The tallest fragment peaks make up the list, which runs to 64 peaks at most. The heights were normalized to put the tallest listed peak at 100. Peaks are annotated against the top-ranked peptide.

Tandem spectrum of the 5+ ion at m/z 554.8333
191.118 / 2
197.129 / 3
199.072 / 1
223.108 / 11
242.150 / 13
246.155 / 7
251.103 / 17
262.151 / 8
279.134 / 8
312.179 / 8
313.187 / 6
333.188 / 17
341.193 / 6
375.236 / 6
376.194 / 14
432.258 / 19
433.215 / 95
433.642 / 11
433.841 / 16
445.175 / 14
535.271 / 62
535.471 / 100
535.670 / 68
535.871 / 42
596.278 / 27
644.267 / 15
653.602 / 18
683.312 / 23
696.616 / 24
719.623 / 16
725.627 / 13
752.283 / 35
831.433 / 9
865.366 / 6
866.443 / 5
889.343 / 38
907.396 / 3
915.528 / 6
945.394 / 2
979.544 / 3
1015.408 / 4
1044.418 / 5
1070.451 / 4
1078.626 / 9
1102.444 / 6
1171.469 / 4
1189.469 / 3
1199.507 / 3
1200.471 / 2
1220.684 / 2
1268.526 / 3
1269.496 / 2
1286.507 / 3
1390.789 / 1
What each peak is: 262.15: y2 | 376.19: y3 | 433.22: y4 | 596.28: y5 | 683.31: y6 | 752.28: b6 | 889.34: b7 | 445.18: b7 2+ | 653.60: b17 3+ | 1044.42: b18 2+ | 696.62: b18 3+ | 725.63: b19 3+ | 1102.44: y20-NH3 2+ | 1189.47: b21-NH3 2+
Suggested sequence: DRDYSDHPSGGSYRDSYESYGNSR [0.90]
Modifications: none
Chemical formula: C114H160N36O46
Monoisotopic mass: 2769.1287 Da
Share of listed intensity explained: 38%
Cleavages seen: 8 of 23

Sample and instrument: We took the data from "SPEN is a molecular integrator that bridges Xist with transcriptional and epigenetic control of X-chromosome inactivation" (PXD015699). Source organism: Mus musculus. Recorded for this sample: material: nuclear extract; extract: GFP-trap immunoprecipitate. The proteins underwent trypsin digestion. Mass spectrometer: Q Exactive HF-X. Fragmentation method: HCD.